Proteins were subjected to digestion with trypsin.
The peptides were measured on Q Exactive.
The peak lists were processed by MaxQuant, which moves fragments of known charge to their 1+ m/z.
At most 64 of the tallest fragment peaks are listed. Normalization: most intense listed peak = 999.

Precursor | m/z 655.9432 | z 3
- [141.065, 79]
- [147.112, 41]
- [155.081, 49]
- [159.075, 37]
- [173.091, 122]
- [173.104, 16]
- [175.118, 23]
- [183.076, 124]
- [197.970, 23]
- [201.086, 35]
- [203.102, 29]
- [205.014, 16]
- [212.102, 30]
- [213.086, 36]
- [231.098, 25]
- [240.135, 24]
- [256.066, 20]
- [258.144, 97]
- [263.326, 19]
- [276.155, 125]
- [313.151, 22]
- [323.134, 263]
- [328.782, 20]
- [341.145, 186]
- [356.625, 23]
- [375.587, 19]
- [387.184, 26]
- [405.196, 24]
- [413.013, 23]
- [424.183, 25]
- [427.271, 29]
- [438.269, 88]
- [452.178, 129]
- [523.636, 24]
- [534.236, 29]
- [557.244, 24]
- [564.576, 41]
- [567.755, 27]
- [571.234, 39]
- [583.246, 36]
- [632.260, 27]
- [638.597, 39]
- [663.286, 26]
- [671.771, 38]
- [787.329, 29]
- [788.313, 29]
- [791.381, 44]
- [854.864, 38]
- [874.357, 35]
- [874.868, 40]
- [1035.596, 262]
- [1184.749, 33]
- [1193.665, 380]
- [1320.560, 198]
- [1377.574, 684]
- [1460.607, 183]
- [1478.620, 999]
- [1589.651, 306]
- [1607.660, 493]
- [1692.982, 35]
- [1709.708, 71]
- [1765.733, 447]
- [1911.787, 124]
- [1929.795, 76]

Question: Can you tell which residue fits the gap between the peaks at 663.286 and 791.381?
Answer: gap=128.095; residue=lysine (K); residue mass=128.095

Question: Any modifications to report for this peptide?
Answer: No modification to report.

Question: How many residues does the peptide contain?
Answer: 18 residues in total.

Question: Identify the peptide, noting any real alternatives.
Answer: EAGTETGGENNDKEEEEK, secure

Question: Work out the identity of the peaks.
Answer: 141.07 int(GT-H2O), 147.11 y1, 159.08 int(GT), 173.09 a2, 183.08 b2-H2O, 201.09 b2, 203.10 y3++, 213.09 int(TE-H2O), 231.10 int(TE), 258.14 y2-H2O, 276.16 y2, 323.13 y5-H2O++, 341.15 b4-H2O, 387.18 y3-H2O, 405.20 y3, 534.24 y4, 567.76 y9++, 571.23 b6-H2O, 632.26 y10++, 663.29 y5, 791.38 y6, 854.86 y15++, 874.36 y16-H2O++, 874.87 y16-NH3++, 1320.56 y11, 1377.57 y12, 1460.61 y13-H2O, 1478.62 y13, 1589.65 y14-H2O, 1607.66 y14, 1765.73 y16

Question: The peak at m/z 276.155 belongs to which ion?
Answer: Ion y2 is the peak at m/z 276.155: the last 2 residues (EK), charge 1+.

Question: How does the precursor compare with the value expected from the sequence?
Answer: The theoretical m/z is 655.9434, which gives an error of -0.3 ppm.

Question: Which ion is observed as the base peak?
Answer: You are looking at y13 at m/z 1478.620, which corresponds to the last 13 residues (TGGENNDKEEEEK), charge 1+.